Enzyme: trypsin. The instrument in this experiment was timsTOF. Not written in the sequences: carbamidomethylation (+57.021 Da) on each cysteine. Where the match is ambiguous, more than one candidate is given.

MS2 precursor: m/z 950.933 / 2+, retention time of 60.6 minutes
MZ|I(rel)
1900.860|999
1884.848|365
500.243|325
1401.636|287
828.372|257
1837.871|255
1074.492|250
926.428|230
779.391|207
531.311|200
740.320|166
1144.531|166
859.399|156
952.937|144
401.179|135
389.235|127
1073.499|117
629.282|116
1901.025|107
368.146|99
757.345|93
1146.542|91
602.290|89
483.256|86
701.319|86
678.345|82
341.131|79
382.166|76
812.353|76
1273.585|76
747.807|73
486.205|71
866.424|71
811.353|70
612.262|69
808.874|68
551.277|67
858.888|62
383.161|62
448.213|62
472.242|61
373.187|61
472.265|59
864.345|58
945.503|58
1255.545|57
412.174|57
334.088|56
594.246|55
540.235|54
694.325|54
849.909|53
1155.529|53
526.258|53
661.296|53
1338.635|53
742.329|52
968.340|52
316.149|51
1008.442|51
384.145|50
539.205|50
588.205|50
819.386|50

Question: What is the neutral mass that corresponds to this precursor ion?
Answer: Computed: 1899.851 Da. Method: (m/z − 1.00728) × 2.

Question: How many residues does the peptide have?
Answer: The peptide is 17 residues long.

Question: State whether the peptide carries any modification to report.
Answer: Yes, the peptide bears oxidation on M10 and oxidation on M12.

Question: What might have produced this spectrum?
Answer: NATNVEQAFM(ox)TM(ox)AAEIK - high

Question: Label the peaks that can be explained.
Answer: 383.161 b(4)-H2O, 384.145 b(4)-NH3, 389.235 y(3), 401.179 b(4), 500.243 b(5), 531.311 y(5), 612.262 b(6)-NH3, 629.282 b(6), 678.345 y(6), 701.319 y(12)++, 740.320 b(7)-NH3, 757.345 b(7), 779.391 y(7), 811.353 b(8)-NH3, 828.372 b(8), 926.428 y(8), 1073.499 y(9), 1144.531 y(10), 1401.636 y(12), 1900.860 prec